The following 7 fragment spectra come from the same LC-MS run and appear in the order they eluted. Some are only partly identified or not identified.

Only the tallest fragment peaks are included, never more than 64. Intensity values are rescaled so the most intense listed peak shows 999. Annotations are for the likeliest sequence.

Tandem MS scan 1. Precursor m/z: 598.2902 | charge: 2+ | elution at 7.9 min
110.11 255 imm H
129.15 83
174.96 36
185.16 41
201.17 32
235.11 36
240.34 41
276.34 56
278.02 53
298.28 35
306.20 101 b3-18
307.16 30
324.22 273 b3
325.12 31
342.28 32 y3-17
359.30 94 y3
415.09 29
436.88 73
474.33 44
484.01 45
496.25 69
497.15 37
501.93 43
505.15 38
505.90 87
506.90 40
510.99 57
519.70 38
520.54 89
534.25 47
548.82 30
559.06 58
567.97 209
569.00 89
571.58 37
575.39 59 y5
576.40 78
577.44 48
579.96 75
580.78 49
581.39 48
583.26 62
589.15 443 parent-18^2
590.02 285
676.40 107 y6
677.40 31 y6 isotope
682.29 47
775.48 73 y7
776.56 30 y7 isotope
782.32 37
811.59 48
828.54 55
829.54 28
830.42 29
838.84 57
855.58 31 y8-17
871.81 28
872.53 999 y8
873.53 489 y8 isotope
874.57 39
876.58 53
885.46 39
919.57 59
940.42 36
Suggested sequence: EGHPVTSEPSR
ID confidence: 0.99
PTMs: none; Error: +2.5 ppm; Backbone bonds with an ion: 5 of 10; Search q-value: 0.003; From protein: Thiosulfate sulfurtransferase (TST, Q16762); Residues whose order the peaks leave open: E1-H3, S7-E8, P9-R11

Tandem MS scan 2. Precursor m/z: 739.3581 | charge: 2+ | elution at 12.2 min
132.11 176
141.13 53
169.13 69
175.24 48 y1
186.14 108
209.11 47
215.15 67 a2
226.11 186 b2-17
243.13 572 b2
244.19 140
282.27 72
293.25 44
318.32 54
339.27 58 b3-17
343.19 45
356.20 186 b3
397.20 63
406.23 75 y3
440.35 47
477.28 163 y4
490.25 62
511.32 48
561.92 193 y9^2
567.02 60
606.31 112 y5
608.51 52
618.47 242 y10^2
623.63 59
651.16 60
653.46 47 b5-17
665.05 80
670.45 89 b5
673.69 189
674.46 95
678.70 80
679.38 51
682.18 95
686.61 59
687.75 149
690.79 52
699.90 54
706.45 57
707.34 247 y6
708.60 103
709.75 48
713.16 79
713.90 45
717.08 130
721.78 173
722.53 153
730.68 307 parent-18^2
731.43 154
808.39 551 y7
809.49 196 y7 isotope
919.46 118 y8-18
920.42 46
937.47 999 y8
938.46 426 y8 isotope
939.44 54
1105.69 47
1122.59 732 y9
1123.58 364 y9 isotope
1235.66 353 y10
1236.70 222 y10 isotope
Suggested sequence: NQLK(cam)ETTEAAC(cam)R
ID confidence: 0.75

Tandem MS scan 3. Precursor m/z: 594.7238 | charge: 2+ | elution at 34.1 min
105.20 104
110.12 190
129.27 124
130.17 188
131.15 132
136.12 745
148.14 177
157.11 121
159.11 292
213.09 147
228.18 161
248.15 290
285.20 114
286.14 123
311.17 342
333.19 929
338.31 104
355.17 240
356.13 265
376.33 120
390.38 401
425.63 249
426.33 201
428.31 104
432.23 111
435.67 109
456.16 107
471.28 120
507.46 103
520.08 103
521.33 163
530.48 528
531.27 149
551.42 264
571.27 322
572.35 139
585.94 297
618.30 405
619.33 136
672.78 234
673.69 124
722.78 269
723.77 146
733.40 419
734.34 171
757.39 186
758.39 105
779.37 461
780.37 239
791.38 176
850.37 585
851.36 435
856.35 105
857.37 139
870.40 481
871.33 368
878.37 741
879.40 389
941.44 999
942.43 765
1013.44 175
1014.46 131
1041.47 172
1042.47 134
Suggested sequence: none found

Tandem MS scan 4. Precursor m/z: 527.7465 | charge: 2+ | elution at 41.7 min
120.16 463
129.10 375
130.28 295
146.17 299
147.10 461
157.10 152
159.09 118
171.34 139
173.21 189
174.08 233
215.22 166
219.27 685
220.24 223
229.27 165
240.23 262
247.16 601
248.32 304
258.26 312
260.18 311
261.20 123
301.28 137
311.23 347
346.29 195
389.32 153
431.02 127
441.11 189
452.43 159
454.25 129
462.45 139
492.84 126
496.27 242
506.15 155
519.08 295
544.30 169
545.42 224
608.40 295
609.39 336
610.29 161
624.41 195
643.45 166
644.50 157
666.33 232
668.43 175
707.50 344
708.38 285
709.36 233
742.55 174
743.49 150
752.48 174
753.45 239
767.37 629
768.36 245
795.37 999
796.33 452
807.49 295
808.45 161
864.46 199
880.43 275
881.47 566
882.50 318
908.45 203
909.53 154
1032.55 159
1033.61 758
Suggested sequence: unassigned

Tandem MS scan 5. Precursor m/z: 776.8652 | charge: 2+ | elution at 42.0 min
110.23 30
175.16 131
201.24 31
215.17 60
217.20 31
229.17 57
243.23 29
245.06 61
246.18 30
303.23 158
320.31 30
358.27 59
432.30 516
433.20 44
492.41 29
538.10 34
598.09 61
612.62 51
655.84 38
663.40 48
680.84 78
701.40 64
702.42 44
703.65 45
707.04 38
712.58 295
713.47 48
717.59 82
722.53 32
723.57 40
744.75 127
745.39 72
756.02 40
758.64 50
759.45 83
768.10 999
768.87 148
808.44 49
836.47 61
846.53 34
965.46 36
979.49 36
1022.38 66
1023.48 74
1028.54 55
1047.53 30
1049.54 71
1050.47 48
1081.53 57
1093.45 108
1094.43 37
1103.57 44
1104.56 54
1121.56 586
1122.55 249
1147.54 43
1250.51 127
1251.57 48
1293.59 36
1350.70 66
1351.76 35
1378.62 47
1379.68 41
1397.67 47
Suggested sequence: no peptide assigned

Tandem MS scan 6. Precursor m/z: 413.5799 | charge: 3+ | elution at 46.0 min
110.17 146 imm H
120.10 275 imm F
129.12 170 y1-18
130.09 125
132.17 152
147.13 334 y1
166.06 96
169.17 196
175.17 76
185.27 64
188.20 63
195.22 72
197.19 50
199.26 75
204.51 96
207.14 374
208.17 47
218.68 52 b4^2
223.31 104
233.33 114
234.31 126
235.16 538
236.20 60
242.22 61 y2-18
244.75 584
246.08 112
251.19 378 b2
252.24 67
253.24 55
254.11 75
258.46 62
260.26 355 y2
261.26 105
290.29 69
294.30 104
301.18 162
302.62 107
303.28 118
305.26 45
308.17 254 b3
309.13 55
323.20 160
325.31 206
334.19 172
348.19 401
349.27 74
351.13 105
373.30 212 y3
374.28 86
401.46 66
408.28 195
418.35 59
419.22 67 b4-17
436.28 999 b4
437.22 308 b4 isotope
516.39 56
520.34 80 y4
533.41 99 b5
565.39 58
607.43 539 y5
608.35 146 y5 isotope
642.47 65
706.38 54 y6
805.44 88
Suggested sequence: LHGQPVSFLLK
ID confidence: 0.99
PTMs: none; Error: -0.3 ppm; Backbone bonds with an ion: 9 of 10; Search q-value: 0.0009; From protein: Arginase-1 (ARG1, P05089); Residues whose order the peaks leave open: L1-H2

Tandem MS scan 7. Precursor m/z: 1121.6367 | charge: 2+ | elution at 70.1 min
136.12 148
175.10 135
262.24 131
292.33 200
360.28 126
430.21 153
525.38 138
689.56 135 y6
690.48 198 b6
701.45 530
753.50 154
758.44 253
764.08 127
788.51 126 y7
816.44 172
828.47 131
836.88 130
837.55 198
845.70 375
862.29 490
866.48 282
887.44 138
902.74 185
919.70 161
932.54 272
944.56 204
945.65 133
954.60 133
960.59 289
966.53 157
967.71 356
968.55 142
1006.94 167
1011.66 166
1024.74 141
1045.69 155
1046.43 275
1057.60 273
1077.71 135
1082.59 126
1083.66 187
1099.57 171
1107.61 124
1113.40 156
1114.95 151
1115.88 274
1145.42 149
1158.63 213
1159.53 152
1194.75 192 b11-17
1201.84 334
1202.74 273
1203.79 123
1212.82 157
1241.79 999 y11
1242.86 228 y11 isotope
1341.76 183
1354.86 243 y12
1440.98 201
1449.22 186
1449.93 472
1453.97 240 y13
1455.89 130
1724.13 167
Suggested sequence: IFAENDVVIPLKDVSLLTQK
ID confidence: 0.50

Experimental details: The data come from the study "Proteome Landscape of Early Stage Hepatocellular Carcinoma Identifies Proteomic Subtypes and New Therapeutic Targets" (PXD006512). Species of origin: Homo sapiens. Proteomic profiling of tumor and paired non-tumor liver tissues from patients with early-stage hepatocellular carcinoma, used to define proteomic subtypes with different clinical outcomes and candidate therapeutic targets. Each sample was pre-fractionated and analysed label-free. The proteins had been digested by trypsin. Acquisition details: instrument Orbitrap Fusion, fragmentation HCD. MS2 resolution: low (0.5 m/z tolerance).